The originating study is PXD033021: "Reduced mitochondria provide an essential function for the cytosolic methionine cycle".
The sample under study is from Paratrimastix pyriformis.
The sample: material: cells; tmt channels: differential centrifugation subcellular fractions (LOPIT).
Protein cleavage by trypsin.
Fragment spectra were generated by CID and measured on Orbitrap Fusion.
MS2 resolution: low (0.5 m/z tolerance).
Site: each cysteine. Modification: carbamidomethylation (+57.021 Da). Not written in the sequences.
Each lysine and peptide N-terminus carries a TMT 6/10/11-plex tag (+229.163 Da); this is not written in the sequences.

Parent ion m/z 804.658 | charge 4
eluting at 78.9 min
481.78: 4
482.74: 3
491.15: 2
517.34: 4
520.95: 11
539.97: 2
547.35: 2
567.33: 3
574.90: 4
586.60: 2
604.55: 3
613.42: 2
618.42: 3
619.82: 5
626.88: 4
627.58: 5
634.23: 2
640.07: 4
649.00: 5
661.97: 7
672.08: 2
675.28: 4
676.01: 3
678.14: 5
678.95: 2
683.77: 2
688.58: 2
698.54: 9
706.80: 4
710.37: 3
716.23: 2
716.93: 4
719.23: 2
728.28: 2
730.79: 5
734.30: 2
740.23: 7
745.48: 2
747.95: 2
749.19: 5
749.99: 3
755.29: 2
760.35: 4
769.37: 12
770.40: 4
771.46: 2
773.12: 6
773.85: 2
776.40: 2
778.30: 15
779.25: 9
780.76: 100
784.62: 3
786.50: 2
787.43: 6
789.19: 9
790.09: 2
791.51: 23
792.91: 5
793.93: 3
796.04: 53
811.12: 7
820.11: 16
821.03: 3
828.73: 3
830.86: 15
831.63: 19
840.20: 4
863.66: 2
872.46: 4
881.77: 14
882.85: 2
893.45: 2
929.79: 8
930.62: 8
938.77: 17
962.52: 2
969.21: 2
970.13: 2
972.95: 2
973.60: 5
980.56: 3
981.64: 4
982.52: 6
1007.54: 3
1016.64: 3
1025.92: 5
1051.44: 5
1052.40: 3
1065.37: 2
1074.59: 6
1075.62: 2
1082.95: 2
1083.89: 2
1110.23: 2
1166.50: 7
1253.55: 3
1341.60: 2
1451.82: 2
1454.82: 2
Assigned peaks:
- y10(2+), 780.76
- y11(2+) +T, 830.86
- y12(2+) +T, 881.77
- y13(2+) +N, 938.77
- b3 +QEF, 634.23
- b7, 980.56
- b8 +A, 1051.44
- b9 +D, 1166.50
- b10 +S, 1253.55
- b13(2+) +SNT, 778.30
- b14-18(2+), 820.11
- b13-18(2+) or y18-18(3+), 769.37
- b8 13C, 1052.40
Candidate peptides:
  QEFDSGSADSSNTTPIAANEACKK (99%)
Mods: only the fixed ones
Chemical formula: C126[13C]12H222N33[15N]3O49S
Intensity explained: 34%
Bond coverage: 9 of 23
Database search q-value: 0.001
Species: Paratrimastix pyriformis
Neutral mass: 3214.603 Da